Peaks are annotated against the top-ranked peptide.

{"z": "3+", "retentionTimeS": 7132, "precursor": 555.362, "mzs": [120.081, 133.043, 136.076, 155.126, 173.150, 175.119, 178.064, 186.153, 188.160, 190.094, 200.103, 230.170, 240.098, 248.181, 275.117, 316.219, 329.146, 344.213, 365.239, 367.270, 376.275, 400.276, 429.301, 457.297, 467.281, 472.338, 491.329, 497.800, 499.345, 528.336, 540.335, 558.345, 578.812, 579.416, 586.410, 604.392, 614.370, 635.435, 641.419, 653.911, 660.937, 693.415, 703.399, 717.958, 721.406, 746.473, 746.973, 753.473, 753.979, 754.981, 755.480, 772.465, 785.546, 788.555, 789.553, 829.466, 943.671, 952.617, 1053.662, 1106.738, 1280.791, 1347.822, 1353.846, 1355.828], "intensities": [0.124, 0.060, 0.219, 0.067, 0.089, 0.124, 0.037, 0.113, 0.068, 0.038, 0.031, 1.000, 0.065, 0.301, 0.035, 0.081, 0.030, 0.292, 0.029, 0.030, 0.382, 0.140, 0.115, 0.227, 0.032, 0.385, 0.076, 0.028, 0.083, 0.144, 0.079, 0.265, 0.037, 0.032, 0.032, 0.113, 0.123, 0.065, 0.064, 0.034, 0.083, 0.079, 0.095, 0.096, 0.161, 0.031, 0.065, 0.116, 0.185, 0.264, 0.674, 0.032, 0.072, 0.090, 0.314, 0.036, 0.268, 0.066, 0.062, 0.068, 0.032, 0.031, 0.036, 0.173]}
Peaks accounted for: 136.076 [Y immonium]; 230.170 [whole tag]; 316.219 [a1]; 344.213 [b1]; 367.270 [y2++]; 376.275 [y1]; 429.301 [a2]; 457.297 [b2]; 472.338 [y4++]; 540.335 [b3-H2O]; 558.345 [b3]; 604.392 [y6++]; 660.937 [y7++]; 693.415 [a4]; 703.399 [b4-H2O]; 721.406 [b4]; 943.671 [y4]; 1106.738 [y5]
First choice: [+229.1629]-NLTYPLK[+229.1629]K[+229.1629] (prob. 0.99)
Mods: a TMT 6/10/11-plex tag on the N-terminus, a TMT 6/10/11-plex tag on K7 and a TMT 6/10/11-plex tag on K8
Calculated monoisotopic mass: 1663.0641 Da
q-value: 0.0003
Species: Homo sapiens

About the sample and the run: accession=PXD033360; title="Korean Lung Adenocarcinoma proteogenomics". In terms of species, the sample is from Homo sapiens. Sample conditions: material: lung tissue; clinical group: never-smoker lung adenocarcinoma without EGFR or ALK alteration; extract: tryptic peptides, high-pH reversed-phase fraction, global proteome; fraction: 5. Proteins were subjected to digestion with trypsin. Data were collected with HCD fragmentation on Q Exactive.